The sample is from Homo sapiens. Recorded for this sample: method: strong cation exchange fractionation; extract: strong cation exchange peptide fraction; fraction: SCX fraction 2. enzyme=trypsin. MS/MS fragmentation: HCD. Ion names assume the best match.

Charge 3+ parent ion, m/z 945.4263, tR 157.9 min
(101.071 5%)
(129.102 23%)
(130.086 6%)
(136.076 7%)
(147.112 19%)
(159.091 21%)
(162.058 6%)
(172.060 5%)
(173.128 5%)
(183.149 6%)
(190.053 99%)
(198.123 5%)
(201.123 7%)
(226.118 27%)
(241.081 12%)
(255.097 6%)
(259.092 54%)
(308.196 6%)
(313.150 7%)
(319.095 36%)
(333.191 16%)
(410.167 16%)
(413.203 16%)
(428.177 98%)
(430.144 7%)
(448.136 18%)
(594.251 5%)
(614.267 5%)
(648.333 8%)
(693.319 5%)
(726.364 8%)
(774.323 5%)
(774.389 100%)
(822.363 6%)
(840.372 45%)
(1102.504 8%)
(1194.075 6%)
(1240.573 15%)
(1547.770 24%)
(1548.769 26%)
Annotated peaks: 147.112 -> y1 +K; 333.191 -> y2 +W; 648.333 -> y5 +SDL; 1240.573 -> y10; 1547.770 -> y13 +PPL; 774.389 -> y13²⁺; 1194.075 -> y21²⁺; 190.053 -> b1 +(+42.01)-M(+15.99); 319.095 -> b2 +E; 448.136 -> b3 +E; 129.102 -> y1-H2O; 130.086 -> y1-NH3; 255.097 -> b2-CH4SO; 162.058 -> a1; 173.128 -> int. LS-CO; 198.123 -> int. PQ-CO; 201.123 -> int. LS; 226.118 -> int. PQ; 241.081 -> int. EE-H2O; 259.092 -> int. EE; 308.196 -> int. PPL; 313.150 -> int. PQS; 413.203 -> int. PSVE; 428.177 -> int. PQSD; 101.071 -> immonium Q; 159.091 -> immonium W; 1548.769 -> y13 iso1
ID: (+42.01)-M(+15.99)EEPQSDPSVEPPLSQETFSDLWK (prob. 0.90)
Mods: acetylation on the N-terminus and oxidation on M1
Molecular formula: C124H184N28O46S
Share of listed intensity explained: 84%
Bonds covered: 8 of 23
From protein: Cellular tumor antigen p53 (TP53, P04637)
Protein's organism: Homo sapiens
Observed mass: 2833.257 Da
Residues the ladder does not order: P4-E11, P12-L14, S15-F19, S20-L22